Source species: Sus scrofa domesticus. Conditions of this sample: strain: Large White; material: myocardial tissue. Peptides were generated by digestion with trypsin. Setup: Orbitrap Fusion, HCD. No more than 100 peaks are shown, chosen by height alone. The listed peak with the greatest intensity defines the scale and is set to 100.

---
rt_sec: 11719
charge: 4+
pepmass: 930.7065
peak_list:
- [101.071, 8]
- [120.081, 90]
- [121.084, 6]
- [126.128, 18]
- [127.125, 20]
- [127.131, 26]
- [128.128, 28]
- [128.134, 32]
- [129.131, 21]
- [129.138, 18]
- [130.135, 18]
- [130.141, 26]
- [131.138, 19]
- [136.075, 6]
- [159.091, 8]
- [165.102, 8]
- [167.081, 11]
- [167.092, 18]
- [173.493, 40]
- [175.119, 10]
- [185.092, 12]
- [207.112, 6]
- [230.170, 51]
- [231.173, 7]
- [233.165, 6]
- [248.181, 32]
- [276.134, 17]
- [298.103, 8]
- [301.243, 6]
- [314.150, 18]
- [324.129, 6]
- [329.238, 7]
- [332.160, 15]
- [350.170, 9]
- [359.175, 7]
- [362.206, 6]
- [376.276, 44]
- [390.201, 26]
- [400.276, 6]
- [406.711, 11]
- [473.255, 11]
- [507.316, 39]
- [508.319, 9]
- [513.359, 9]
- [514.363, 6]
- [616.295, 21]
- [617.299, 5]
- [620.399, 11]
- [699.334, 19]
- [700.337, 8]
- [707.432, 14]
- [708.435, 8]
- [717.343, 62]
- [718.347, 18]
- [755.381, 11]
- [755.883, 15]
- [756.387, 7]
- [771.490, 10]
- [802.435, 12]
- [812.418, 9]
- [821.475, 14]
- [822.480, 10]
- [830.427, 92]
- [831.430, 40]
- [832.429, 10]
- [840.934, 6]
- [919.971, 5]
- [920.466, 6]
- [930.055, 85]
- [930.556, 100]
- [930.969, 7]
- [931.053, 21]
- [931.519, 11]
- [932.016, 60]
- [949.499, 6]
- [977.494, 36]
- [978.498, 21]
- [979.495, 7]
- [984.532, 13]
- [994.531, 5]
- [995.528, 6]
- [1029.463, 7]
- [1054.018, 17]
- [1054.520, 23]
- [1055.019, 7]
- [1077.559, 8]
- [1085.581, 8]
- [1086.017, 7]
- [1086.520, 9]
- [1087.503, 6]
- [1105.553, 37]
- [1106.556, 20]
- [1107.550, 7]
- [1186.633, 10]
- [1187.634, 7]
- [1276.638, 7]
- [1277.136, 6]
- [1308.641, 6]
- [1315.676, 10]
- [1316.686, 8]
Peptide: (tmt)-C(cam)PETLFQPSFIGM(ox)ESAGIH(cam)ETTYNSIMK(tmt), 0.85
Elemental formula: C158[13C]8H257N37[15N]2O51S3 | Theoretical neutral mass: 3718.8087 Da | Mass error: -3.2 ppm | Cleavages seen: 17 of 27 | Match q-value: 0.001 | Neutral mass: 3718.797 Da | Order not shown by the fragments: P2-E3, P8-I11, G12-I18
Fragment annotation: 376.276 is y1; 507.316 is y2; 620.399 is y3; 707.432 is y4; 821.475 is y5; 984.532 is y6; 1085.581 is y7; 1186.633 is y8; 1315.676 is y9; 755.381 is y10^2+; 1086.017 is y17^2+; 390.201 is b1; 616.295 is b3; 717.343 is b4; 830.427 is b5; 977.494 is b6; 1105.553 is b7; 1054.018 is y17-64^2+; 699.334 is b4-18; 812.418 is b5-18; 362.206 is a1; 802.435 is a5; 949.499 is a6; 1077.559 is a7; 167.081 is int PS-18; 185.092 is int PS; 276.134 is int FQ; 314.150 is int PSF-18; 324.129 is int H(cam)E; 332.160 is int PSF; 101.071 is immonium Q; 120.081 is immonium F; 136.075 is immonium Y; 230.170 is whole tag; 126.128 is reporter; 127.125 is reporter; 127.131 is reporter; 128.128 is reporter; 128.134 is reporter; 129.131 is reporter; 129.138 is reporter; 130.135 is reporter; 130.141 is reporter; 131.138 is reporter; 121.084 is immonium F isotope; 231.173 is whole tag isotope; 508.319 is y2 isotope; 617.299 is b3 isotope; 700.337 is b4-18 isotope; 708.435 is y4 isotope; 718.347 is b4 isotope; 755.883 is y10^2+ isotope; 756.387 is y10^2+ 2nd isotope; 822.480 is y5 isotope; 831.430 is b5 isotope; 832.429 is b5 2nd isotope; 978.498 is b6 isotope; 979.495 is b6 2nd isotope; 1054.520 is y17-64^2+ isotope; 1055.019 is y17-64^2+ 2nd isotope; 1086.520 is y17^2+ isotope; 1106.556 is b7 isotope; 1107.550 is b7 2nd isotope; 1187.634 is y8 isotope; 1316.686 is y9 isotope